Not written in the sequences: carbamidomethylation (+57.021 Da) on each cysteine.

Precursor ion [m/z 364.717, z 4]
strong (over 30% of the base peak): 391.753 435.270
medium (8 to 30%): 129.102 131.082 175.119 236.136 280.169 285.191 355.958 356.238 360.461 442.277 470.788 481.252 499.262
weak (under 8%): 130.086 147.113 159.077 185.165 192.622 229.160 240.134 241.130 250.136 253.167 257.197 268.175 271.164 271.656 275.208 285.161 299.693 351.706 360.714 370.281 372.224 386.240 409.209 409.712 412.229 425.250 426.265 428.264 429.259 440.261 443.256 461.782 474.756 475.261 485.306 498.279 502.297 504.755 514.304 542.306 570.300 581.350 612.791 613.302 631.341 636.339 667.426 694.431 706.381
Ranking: {"KRGSSASALRPGLR": 0.99}
Backbone bonds with an ion: 9 of 13 | Species: Homo sapiens
Interpreted peaks: 435.270 y8++; 391.753 y7++; 442.277 y4; 470.788 y9++; 356.238 y6++; 499.262 b5-NH3; 175.119 y1; 131.082 SA-CO internal; 360.461 precursor-NH3++++; 443.256 y13+++; 570.300 b6-NH3; 426.265 y8-H2O++; 412.229 b4-NH3; 581.350 y5-NH3; 514.304 y10++; 159.077 SA internal; 694.431 y6-NH3; 498.279 b5-H2O; 299.693 y5++; 250.136 b5-NH3++; 360.714 precursor-NH3++++ isotope; 429.259 b4; 461.782 y9-H2O++; 268.175 b2-NH3; 428.264 SALR internal; 285.161 b6-H2O++; 425.250 y4-NH3

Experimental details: Source organism: Homo sapiens. The proteins were cleaved with trypsin. Precursors were fragmented using HCD.